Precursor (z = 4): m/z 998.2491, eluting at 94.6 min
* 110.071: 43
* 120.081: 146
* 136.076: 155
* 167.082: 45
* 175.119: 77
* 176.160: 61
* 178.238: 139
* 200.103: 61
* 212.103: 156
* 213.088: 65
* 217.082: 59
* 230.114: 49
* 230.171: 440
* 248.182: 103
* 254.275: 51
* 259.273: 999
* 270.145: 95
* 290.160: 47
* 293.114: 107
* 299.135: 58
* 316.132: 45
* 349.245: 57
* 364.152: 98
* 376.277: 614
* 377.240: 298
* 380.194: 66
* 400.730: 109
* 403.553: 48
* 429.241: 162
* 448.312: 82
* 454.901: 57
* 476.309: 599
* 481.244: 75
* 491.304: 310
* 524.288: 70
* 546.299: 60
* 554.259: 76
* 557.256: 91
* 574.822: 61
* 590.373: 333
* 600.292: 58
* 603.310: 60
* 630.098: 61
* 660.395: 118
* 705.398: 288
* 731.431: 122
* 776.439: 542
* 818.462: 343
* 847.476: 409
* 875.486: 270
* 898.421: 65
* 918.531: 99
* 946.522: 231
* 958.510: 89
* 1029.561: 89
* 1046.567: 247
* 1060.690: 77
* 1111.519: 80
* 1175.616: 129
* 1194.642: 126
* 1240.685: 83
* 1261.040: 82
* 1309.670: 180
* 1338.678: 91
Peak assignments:
| m/z | ion |
|---|---|
| 376.28 | y1 +K[+229.1629] |
| 491.30 | y2 +D |
| 590.37 | y3 +V |
| 705.40 | y4 +D |
| 776.44 | y5 +A |
| 847.48 | y6 +A |
| 1046.57 | y8 +AQ |
| 1175.62 | y9 +E |
| 1338.68 | y10 +Y |
| 377.24 | b1 +[+229.1629]-F |
| 476.31 | b2 +V |
| 660.40 | b4 +PS |
| 731.43 | b5 +A |
| 818.46 | b6 +S |
| 875.49 | b7 +G |
| 946.52 | b8 +A |
| 1194.64 | b10 +TF |
| 1309.67 | b11 +D |
| 958.51 | y7-NH3 |
| 1029.56 | b9-H2O |
| 349.25 | a1 |
| 448.31 | a2 |
| 918.53 | a8 |
| 200.10 | internal-AQ |
| 212.10 | internal-PN |
| 217.08 | internal-DT |
| 230.11 | internal-GAT |
| 270.15 | internal-PAT |
| 293.11 | internal-YE |
| 364.15 | internal-TFD |
| 380.19 | internal-PNPA |
| 481.24 | internal-PNPAT |
| 557.26 | internal-PATGET |
| 120.08 | immonium F |
| 136.08 | immonium Y |
| 230.17 | intact tag |
Assignment: [+229.1629]-FVPSASGATFDTPNPATGETLM[+15.9949]TLYEAQAADVDK[+229.1629], probability 99%
Modifications: a TMT 6/10/11-plex tag on the N-terminus, oxidation on M22 and a TMT 6/10/11-plex tag on K34
Monoisotopic mass: 3988.9658 Da
Matched intensity: 71%
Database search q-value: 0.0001

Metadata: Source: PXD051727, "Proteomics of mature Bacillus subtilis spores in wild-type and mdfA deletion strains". The specimen is from Bacillus subtilis PY79. Sample details: strain: PY79; material: mature spores; extract: high pH reversed-phase peptide fraction; fraction: 4. The digesting enzyme was trypsin. Analysis was carried out on Orbitrap Fusion.